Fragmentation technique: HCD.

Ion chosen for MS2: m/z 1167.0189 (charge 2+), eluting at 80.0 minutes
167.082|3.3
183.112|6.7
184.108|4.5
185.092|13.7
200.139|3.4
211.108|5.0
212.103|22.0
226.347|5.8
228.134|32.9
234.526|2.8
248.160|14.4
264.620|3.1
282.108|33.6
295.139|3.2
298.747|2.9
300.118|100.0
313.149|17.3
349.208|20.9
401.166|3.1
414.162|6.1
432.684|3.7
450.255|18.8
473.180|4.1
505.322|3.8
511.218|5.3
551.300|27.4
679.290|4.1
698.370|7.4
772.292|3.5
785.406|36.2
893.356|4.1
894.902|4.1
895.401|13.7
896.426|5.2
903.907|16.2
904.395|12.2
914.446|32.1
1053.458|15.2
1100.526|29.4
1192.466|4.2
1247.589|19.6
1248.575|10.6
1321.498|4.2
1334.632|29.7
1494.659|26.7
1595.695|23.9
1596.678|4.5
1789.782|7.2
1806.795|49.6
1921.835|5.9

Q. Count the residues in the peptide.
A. 20 amino acid residues.

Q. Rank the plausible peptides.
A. LNPSDPNTC[Carbamidomethyl]SFWESFTTTTK
P(correct): 99%
Other candidates: none in contention

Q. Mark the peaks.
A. 167.082 PS-H2O internal, 184.108 NP-CO internal, 185.092 PS internal, 200.139 a2, 211.108 b2-NH3, 212.103 NP internal, 228.134 b2, 248.160 y2, 282.108 PSD-H2O internal, 295.139 PNT-H2O internal, 300.118 PSD internal, 313.149 PNT internal, 349.208 y3, 414.162 NPSD internal, 450.255 y4, 473.180 PNTC[Carbamidomethyl] internal, 511.218 PSDPN internal, 551.300 y5, 698.370 y6, 785.406 y7, 894.902 y15-H2O(2+), 895.401 y15-NH3(2+), 896.426 y8-H2O, 903.907 y15(2+), 914.446 y8, 1053.458 y18(2+), 1100.526 y9, 1247.589 y10, 1334.632 y11, 1494.659 y12, 1595.695 y13, 1789.782 y15-NH3, 1806.795 y15, 1921.835 y16

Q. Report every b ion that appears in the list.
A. b2.